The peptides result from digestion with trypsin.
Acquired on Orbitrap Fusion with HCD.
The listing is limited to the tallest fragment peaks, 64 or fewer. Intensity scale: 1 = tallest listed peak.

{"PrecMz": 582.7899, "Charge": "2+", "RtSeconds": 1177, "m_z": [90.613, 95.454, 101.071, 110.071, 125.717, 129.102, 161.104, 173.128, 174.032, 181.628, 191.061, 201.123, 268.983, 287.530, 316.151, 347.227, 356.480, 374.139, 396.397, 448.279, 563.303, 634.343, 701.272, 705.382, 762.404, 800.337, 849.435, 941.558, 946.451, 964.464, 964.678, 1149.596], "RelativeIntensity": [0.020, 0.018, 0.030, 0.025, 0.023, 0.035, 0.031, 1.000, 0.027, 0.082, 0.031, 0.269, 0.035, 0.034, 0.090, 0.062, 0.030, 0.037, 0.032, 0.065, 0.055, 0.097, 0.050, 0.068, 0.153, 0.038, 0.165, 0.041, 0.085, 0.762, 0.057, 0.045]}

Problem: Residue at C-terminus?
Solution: Lysine, symbol K.

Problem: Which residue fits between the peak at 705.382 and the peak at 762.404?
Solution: Difference 57.022, in line with glycine (G) (residue mass 57.021).

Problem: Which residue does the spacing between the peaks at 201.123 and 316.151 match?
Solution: The gap amounts to 115.028; the matching residue is aspartate (D) at residue mass 115.027.

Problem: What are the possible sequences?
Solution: TVDSGAADTTVK (prob. 0.99)

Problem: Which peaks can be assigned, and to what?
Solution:
ion	m/z
y1-H2O	129.102
a2	173.128
b2	201.123
b3	316.151
y3	347.227
y4	448.279
y5	563.303
y6	634.343
y7	705.382
y8	762.404
b9-H2O	800.337
y9	849.435
y10-H2O	946.451
y10	964.464